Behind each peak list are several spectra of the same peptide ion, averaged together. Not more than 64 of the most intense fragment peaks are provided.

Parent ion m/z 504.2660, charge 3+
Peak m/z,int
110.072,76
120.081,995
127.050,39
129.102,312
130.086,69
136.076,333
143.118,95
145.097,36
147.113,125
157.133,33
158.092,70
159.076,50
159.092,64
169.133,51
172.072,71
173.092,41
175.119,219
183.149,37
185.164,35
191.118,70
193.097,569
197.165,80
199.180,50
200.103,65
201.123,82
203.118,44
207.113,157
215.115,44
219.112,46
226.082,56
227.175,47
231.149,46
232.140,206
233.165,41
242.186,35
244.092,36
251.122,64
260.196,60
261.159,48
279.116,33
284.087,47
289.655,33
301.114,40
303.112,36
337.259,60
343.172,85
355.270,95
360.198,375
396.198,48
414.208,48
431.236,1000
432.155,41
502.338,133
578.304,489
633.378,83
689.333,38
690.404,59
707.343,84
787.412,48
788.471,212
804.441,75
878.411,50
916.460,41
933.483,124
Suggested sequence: KLLFMGNEFAQGR
Confidence: high, 99%
Lower-ranked matches: none
Bond coverage: 11 of 12
Residues the ladder does not order: K1-L2
Peak identities: 120.081 imm(F) | 158.092 y1-NH3 | 169.133 b3-H2O^2 | 172.072 int. GN | 175.119 y1 | 191.118 int. FA-CO | 199.180 int. LL-CO | 200.103 int. AQ | 215.115 y2-NH3 | 219.112 int. FA | 226.082 int. NE-H2O | 227.175 int. LL | 232.140 y2 | 233.165 int. LF-CO | 242.186 b2 | 244.092 int. NE | 251.122 int. FM-CO | 261.159 int. LF | 279.116 int. FM | 289.655 y5^2 | 301.114 int. GNE | 303.112 int. MGN | 337.259 b3-H2O | 343.172 y3-NH3 | 355.270 b3 | 360.198 y3 | 414.208 y4-NH3 | 431.236 y4 | 432.155 int. MGNE | 502.338 b4 | 578.304 y5 | 633.378 b5 | 689.333 y6-H2O | 690.404 b6 | 707.343 y6 | 787.412 b7-NH3 | 804.441 b7 | 878.411 y8 | 916.460 b8-NH3 | 933.483 b8

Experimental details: The material is from Escherichia coli. Fragmentation technique: HCD.